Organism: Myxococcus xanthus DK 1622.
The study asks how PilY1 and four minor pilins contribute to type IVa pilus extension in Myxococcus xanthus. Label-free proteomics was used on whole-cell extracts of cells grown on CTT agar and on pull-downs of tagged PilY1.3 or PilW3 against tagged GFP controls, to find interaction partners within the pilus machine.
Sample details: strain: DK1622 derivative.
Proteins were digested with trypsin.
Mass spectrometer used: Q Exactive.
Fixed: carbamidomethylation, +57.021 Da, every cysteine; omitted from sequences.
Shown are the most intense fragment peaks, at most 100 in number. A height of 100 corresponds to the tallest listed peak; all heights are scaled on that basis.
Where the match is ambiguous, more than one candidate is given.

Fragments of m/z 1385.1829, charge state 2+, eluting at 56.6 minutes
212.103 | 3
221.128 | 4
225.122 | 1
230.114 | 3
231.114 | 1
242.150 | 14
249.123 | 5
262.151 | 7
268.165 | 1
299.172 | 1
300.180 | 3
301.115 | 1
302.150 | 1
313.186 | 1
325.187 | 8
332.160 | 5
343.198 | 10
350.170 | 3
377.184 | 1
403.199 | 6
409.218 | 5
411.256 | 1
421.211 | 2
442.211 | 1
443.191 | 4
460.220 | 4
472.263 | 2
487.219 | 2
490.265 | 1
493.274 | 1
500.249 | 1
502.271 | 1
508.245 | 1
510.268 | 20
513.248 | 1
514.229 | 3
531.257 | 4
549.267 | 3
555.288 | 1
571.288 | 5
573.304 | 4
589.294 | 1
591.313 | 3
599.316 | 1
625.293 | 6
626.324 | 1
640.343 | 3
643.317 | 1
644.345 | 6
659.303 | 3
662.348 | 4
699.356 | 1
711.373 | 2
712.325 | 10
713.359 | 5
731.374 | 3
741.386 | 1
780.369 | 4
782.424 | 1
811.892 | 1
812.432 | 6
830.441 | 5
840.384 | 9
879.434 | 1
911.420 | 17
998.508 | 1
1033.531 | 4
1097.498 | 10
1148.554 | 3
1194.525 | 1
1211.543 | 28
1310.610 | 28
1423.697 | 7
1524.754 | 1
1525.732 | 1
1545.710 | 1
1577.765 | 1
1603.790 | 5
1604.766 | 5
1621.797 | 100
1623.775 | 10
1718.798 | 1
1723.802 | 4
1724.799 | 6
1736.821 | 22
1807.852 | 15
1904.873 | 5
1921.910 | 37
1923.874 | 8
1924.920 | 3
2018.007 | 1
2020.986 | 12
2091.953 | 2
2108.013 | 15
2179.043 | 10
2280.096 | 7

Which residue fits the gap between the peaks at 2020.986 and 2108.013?
The separation is 87.027, consistent with serine (S) at residue mass 87.032.

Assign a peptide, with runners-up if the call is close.
  IQTFTASVNADPTIVNWAQSDTFSR [0.99]

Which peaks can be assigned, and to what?
internal-QT-H2O 212.103
internal-TF-CO 221.128
b2-NH3 225.122
internal-QT 230.114
internal-TF-H2O 231.114
b2 242.150
internal-TF 249.123
y2 262.151
internal-NAD 301.115
b3-H2O 325.187
internal-TFT-H2O 332.160
b3 343.198
internal-TFT 350.170
internal-QTF 377.184
y3 409.218
b4 490.265
y4 510.268
b5-H2O 573.304
b5 591.313
y5 625.293
b6-H2O 644.345
b6 662.348
y6 712.325
b7-H2O 731.374
b8-H2O 830.441
y7 840.384
y8 911.420
b10 1033.531
y9 1097.498
b11 1148.554
y10-NH3 1194.525
y10 1211.543
y11 1310.610
y12 1423.697
y13 1524.754
y14-H2O 1603.790
y14-NH3 1604.766
y14 1621.797
y15-H2O 1718.798
y15 1736.821
y16 1807.852
y17-NH3 1904.873
y17 1921.910
y18 2020.986
y19 2108.013
y20 2179.043
y21 2280.096

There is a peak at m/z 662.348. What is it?
m/z 662.348: b6, the first 6 residues (IQTFTA), charge 1+.

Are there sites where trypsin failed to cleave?
There are none.